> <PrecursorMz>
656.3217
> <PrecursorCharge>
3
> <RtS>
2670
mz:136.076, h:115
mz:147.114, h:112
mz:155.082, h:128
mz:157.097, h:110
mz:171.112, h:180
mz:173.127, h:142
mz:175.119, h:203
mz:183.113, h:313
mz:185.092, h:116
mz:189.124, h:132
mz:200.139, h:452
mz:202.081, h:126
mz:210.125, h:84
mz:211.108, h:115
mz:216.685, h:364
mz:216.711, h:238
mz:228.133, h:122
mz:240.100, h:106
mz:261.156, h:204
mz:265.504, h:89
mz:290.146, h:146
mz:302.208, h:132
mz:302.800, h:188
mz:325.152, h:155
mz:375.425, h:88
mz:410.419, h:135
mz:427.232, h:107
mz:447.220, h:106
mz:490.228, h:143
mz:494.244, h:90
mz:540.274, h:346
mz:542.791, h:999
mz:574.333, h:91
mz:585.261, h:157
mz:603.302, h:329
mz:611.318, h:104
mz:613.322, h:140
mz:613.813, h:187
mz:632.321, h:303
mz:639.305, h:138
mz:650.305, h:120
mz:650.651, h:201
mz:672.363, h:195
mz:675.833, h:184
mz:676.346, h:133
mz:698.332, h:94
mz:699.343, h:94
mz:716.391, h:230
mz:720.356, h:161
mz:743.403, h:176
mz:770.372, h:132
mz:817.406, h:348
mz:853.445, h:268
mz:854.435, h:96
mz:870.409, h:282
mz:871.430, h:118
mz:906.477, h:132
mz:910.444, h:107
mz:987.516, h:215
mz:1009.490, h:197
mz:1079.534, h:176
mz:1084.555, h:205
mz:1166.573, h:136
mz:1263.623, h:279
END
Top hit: QVNSTSSPSPEHLLAEDR, 99%
Modifications: none
Mass error: +2.1 ppm
Explained intensity: 37%
Cleavages seen: 11 of 17
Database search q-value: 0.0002
Protein: Uracil phosphoribosyltransferase homolog (Uprt, B1AVZ0)
Organism: Mus musculus
Measured neutral mass: 1965.943 Da
Residues the ladder does not order: Q1-V2, N3-S6, P10-E11, A15-E16
Peak labels: 175.119 y1, 200.139 a2, 210.125 b2-H2O, 211.108 b2-NH3, 228.133 b2, 290.146 y2, 325.152 b3-NH3, 427.232 y7++, 490.228 y4, 540.274 y9++, 603.302 y5, 632.321 y11++, 650.305 p-H2O+++, 650.651 p-NH3+++, 675.833 y12++, 716.391 y6, 853.445 y7, 870.409 y16++, 1079.534 y9, 1166.573 y10, 1263.623 y11

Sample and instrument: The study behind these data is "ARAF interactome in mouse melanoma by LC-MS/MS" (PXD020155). Species: Mus musculus. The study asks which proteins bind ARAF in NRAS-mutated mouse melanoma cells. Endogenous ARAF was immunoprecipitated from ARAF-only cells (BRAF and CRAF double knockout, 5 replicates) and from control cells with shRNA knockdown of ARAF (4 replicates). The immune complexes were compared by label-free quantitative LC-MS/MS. Recorded for this sample: strain: NRAS-mutated mouse melanoma cells; material: cultured melanoma cells; medium: HAM F-12 with 10% fetal bovine serum; extract: anti-ARAF immunoprecipitation, on-bead tryptic digest. Proteins were cut into peptides with trypsin. Setup: Q Exactive HF-X, HCD.